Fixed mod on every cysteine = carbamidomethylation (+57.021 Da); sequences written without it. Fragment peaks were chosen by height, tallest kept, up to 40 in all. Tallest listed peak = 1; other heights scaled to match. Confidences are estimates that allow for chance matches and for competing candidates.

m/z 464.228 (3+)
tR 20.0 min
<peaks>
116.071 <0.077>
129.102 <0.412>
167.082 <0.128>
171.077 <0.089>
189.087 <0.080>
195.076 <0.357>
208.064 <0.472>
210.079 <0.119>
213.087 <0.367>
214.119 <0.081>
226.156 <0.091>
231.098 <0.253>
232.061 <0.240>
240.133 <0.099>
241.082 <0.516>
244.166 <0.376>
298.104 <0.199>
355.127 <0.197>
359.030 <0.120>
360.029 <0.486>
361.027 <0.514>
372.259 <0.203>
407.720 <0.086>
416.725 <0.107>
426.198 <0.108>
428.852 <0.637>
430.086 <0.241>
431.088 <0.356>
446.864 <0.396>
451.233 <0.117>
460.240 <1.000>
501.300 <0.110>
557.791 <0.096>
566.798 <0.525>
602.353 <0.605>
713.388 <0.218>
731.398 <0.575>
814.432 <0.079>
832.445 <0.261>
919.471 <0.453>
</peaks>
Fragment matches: 244.166: y2 +PK, 372.259: y3 +K, 501.300: y4 +E, 602.353: y5 +T, 731.398: y6 +E, 832.445: y7 +T, 416.725: y7²⁺, 919.471: y8 +S, 460.240: y8²⁺, 566.798: y11²⁺ +GGV, 129.102: y1-H2O, 226.156: y2-H2O, 713.388: y6-H2O, 814.432: y7-H2O, 407.720: y7-H2O²⁺, 451.233: y8-H2O²⁺, 557.791: y11-H2O²⁺, 241.082: b2-H2O, 298.104: b3-H2O, 355.127: b4-H2O, 231.098: a2, 171.077: internal-ST-H2O, 189.087: internal-ST, 214.119: internal-GGV
Putative peptide: EEGGVSTETEKPK (confidence 99%)
Theoretical neutral mass: 1389.6624 Da; Matched intensity: 59%; Backbone bonds with an ion: 8 of 12; Species: Homo sapiens; Precursor neutral mass: 1389.662 Da; Stretches of unproven order: G3-V5, P12-K13

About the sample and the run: The sample comes from Homo sapiens. Fragment ions were generated by HCD.